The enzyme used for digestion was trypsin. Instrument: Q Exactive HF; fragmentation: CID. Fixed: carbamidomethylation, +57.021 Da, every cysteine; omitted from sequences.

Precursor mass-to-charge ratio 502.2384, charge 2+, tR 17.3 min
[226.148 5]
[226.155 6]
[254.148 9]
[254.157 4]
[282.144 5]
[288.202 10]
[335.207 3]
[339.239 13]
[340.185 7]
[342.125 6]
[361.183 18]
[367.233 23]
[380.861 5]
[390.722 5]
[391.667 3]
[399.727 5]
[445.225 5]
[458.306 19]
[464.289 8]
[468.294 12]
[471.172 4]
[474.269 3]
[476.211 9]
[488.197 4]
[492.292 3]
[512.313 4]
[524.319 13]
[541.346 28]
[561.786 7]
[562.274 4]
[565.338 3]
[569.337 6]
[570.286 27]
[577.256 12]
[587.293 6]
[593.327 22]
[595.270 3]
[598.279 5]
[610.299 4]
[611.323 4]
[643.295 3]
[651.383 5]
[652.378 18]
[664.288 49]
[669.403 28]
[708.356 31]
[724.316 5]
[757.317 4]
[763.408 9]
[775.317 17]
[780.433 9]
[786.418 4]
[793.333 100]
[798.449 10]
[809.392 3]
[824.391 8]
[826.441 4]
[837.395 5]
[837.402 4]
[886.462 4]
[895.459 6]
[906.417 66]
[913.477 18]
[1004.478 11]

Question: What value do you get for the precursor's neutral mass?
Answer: (m/z − 1.00728) × 2 = 1002.462 Da.

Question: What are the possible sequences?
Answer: {"PLESTDGER": "firm"}

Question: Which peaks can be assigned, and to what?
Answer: 340.185 is b3, 361.183 is y3, 476.211 is y4, 577.256 is y5, 643.295 is b6, 664.288 is y6, 775.317 is y7-H2O, 793.333 is y7, 906.417 is y8

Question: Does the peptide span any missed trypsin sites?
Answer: There are none.